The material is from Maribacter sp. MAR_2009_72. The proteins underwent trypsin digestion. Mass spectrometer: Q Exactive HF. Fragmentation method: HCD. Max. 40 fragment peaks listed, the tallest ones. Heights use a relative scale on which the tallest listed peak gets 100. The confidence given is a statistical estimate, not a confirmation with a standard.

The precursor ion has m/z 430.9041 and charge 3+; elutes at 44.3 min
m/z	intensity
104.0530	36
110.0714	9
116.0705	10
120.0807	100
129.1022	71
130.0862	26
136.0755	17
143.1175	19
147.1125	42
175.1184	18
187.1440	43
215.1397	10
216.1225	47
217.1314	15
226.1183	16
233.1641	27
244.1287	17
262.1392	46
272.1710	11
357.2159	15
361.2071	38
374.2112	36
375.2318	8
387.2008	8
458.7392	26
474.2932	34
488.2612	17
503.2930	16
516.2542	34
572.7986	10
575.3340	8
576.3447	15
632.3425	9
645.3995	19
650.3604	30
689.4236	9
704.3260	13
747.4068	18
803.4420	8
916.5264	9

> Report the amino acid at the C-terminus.
The residue is lysine (K).

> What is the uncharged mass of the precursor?
Take the m/z, subtract 1.00728, multiply what remains by 3, and you get 1289.690 Da.

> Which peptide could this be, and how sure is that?
* MDKIDTLIVDK - 99%

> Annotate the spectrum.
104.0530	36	imm(M)
110.0714	9	unknown
116.0705	10	unknown
120.0807	100	unknown
129.1022	71	y1-H2O
130.0862	26	y1-NH3
136.0755	17	unknown
143.1175	19	unknown
147.1125	42	y1
175.1184	18	unknown
187.1440	43	unknown
215.1397	10	unknown
216.1225	47	unknown
217.1314	15	unknown
226.1183	16	unknown
233.1641	27	unknown
244.1287	17	y2-H2O
262.1392	46	y2
272.1710	11	unknown
357.2159	15	unknown
361.2071	38	y3
374.2112	36	unknown
375.2318	8	unknown
387.2008	8	unknown
458.7392	26	unknown
474.2932	34	y4
488.2612	17	unknown
503.2930	16	unknown
516.2542	34	unknown
572.7986	10	b10++
575.3340	8	unknown
576.3447	15	unknown
632.3425	9	unknown
645.3995	19	unknown
650.3604	30	unknown
689.4236	9	unknown
704.3260	13	b6
747.4068	18	unknown
803.4420	8	y7
916.5264	9	y8

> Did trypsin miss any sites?
The count is 1, after K3.

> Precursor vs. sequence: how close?
The calculated value is m/z 430.9040, and the resulting error is +0.3 ppm.

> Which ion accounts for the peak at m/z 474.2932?
Peak m/z 474.2932 -> y4: the last 4 residues (IVDK), charge 1+.